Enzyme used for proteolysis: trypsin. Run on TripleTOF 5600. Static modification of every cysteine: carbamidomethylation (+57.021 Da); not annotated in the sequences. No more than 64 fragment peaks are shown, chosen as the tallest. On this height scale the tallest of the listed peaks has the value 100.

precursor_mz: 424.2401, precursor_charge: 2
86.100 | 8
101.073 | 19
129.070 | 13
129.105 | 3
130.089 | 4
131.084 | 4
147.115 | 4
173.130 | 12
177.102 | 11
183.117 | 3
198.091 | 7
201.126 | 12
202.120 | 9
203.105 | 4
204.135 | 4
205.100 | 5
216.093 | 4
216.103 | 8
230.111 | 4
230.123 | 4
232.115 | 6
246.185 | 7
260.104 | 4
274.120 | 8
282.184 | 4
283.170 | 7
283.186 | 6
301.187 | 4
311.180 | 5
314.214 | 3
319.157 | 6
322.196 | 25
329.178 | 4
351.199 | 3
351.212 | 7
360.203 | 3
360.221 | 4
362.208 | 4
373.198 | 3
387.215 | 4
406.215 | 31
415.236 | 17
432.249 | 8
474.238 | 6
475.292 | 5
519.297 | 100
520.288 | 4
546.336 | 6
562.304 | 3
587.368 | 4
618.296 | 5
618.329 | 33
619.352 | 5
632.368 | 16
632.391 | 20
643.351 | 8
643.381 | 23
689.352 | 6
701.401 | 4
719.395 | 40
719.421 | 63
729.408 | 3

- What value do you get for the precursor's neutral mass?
  846.466 Da, calculated as (m/z − 1.00728) × 2.

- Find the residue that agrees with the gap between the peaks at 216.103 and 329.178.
  The match is leucine or isoleucine (L/I): gap 113.075, residue mass 113.084.

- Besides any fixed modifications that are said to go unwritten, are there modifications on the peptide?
  No, none to report.

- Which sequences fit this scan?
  {"GASLLCVK": 0.99}

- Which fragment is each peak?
  - 86.100: immonium L/I
- 101.073: a2
- 130.089: y1-17
- 147.115: y1
- 198.091: b3-18
- 216.103: b3
- 246.185: y2
- 311.180: b4-18
- 329.178: b4
- 351.199: y6-18^2+
- 360.203: y6^2+
- 387.215: y7-17^2+
- 406.215: y3
- 415.236: precursor-18^2+
- 519.297: y4
- 632.391: y5
- 701.401: y6-18
- 719.421: y6

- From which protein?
  Endosialin (CD248, Q9HCU0), residues 208 to 215.

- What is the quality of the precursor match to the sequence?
  Calc. m/z 424.2389, error +2.7 ppm.